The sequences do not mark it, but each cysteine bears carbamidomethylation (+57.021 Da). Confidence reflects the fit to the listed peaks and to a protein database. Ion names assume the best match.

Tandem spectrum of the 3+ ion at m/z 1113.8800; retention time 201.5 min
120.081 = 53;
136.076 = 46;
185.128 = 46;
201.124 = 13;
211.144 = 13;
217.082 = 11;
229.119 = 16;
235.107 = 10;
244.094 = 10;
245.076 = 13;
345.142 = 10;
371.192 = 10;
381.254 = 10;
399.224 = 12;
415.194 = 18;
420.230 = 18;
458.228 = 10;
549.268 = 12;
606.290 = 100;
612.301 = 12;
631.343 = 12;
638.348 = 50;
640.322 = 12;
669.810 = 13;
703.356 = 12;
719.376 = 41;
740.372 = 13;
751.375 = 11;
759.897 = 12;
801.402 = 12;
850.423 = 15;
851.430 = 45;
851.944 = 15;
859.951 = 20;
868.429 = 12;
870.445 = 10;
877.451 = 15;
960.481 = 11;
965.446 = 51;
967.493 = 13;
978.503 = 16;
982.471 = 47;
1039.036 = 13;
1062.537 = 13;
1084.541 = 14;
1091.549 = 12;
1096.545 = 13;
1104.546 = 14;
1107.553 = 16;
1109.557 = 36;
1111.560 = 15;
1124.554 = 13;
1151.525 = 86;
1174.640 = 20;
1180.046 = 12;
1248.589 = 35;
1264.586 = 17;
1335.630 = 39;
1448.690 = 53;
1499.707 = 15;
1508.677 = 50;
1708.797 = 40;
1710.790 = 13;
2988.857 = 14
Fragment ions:
420.230,y3
549.268,y4
606.290,y5
719.376,y6
850.423,y7
965.446,y8
1151.525,y9
1508.677,y12
1708.797,y14
415.194,b3
851.430,b7
1174.640,b10
631.343,b11++
759.897,b13++
859.951,b15++
751.375,b13-NH3++
345.142,internal-SEQ
371.192,internal-EQL
458.228,internal-LSEQ
Top candidate: EERPPELPLLSEQLSLDELWDMLGECLK (0.99)
Molecular formula: C147H235N35O49S2
Theoretical neutral mass: 3338.6414 Da
Matched intensity: 40%
Protein's organism: Homo sapiens
Residues the ladder does not order: E1-R3, P4-L7, P8-L10, E12-Q13, D17-L19, C26-K28

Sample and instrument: Biological source: Homo sapiens. Sample details: material: cells. Protease used: trypsin. Precursors were fragmented using HCD.